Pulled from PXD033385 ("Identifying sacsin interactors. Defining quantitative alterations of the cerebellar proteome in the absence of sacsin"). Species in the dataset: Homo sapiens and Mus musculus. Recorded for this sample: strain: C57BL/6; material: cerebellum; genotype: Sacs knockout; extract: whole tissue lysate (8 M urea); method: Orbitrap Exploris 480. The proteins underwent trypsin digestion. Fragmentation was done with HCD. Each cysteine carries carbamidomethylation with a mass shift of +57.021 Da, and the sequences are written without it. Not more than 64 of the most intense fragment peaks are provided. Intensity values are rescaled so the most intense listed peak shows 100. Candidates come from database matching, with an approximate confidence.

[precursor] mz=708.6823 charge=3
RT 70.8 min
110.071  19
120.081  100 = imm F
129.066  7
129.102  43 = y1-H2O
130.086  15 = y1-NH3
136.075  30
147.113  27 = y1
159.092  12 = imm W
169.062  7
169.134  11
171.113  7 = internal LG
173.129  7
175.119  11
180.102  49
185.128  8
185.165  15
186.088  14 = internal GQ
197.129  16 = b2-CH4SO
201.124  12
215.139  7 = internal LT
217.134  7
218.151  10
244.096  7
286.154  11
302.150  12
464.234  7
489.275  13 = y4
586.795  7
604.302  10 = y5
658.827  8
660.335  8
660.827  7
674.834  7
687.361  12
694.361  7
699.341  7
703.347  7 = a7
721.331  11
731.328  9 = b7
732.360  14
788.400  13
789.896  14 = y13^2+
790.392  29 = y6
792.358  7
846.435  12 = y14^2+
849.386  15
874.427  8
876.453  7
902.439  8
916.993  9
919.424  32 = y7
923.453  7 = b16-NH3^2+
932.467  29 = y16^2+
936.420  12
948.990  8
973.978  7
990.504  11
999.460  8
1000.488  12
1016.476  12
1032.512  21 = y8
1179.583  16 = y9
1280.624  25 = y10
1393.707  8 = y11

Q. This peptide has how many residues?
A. It has 18 residues.

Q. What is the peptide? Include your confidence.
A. LM(ox)GDLGQLTFLEWDARDK (confident, 99%)

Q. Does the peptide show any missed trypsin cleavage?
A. 1: after R16.

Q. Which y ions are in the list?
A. y1, y4, y5, y6, y7, y8, y9, y10, y11, y13, y14 and y16.

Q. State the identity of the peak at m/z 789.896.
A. That's y13^2+ at m/z 789.896, in other words the last 13 residues (GQLTFLEWDARDK), charge 2+.